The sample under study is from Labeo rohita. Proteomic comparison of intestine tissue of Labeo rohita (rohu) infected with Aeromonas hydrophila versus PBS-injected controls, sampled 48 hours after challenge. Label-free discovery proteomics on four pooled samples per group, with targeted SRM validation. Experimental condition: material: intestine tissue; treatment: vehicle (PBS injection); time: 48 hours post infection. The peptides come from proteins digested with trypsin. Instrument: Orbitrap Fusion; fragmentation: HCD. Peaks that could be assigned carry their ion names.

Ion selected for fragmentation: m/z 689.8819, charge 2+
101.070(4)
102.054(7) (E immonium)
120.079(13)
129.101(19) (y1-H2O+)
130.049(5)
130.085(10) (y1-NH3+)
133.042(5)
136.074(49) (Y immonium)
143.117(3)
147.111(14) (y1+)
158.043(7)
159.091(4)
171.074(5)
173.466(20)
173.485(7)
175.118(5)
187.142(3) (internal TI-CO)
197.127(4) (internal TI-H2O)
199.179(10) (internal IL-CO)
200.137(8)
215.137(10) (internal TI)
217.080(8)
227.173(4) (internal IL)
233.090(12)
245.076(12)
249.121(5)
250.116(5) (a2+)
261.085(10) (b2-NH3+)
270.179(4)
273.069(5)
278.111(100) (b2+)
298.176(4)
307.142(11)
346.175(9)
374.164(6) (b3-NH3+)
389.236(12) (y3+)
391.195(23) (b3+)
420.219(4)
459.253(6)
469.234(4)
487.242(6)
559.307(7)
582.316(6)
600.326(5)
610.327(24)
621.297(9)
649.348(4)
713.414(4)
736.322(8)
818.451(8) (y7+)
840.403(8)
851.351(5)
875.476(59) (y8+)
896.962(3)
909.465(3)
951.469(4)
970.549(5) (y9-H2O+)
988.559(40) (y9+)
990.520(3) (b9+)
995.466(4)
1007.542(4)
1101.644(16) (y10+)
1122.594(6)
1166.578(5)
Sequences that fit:
* YNILGTNTILEK [moderate, 70%]
* YNILGTNTIIEK [very low, 30%]
Precursor neutral mass: 1377.749 Da